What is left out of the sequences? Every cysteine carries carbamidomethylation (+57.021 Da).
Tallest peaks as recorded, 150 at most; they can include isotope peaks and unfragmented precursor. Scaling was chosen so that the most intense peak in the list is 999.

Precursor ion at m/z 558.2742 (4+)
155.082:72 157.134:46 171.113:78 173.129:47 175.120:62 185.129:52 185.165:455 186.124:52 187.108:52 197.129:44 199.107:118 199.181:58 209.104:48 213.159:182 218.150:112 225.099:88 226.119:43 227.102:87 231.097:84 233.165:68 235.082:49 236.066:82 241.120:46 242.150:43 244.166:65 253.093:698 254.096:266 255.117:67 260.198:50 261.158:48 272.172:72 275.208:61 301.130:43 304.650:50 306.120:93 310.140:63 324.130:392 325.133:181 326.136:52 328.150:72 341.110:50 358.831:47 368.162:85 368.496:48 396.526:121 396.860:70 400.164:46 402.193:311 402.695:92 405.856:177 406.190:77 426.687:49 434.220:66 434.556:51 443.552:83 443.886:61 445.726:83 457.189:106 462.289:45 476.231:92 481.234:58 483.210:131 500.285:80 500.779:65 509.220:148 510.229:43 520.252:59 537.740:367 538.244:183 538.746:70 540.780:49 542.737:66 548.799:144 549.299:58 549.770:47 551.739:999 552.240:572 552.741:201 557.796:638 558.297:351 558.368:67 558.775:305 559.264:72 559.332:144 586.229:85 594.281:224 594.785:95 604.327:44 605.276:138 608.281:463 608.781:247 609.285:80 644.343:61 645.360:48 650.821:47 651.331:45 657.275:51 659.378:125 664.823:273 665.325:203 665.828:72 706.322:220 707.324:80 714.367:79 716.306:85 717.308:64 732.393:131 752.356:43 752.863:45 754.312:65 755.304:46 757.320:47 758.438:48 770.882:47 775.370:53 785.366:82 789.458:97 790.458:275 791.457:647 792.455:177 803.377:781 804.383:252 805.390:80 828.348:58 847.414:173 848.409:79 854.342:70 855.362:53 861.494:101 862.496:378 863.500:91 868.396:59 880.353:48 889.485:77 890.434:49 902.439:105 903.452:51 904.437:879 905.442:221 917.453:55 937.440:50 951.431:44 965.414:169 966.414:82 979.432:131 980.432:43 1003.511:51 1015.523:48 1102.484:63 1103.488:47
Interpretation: PETEYHAHHILVPTEEEAK
ID confidence: high
Other candidates: n/a
Chemical formula: C99H148N26O33; Error: -1.1 ppm; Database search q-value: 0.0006; Precursor neutral mass: 2229.068 Da
Fragment annotation:
a2	199.107
y2	218.150
b2	227.102
b3-H2O	310.140
b3	328.150
b9³⁺	368.162
b9³⁺ iso1	368.496
y7²⁺	402.193
y7²⁺ iso1	402.695
b10³⁺	405.856
b10³⁺ iso1	406.190
b11³⁺	443.552
b11³⁺ iso1	443.886
b4	457.189
y4	476.231
b8²⁺	483.210
b9-H2O²⁺	542.737
b9²⁺	551.739
b9²⁺ iso1	552.240
b9²⁺ iso2	552.741
y5	605.276
b10²⁺	608.281
b10²⁺ iso1	608.781
b10²⁺ iso2	609.285
PTEEEA internal	657.275
b11²⁺	664.823
b11²⁺ iso1	665.325
b11²⁺ iso2	665.828
y6	706.322
y6 iso1	707.324
b12²⁺	714.367
b6	757.320
y7-H2O	785.366
y7	803.377
y7 iso1	804.383
y7 iso2	805.390
b7	828.348
y8	902.439
b8	965.414
b8 iso1	966.414
y9	1015.523
b9	1102.484
b9 iso1	1103.488

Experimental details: Sample origin: Methylocystis hydrogenophila. Enzyme used for proteolysis: trypsin. The instrument was Q Exactive.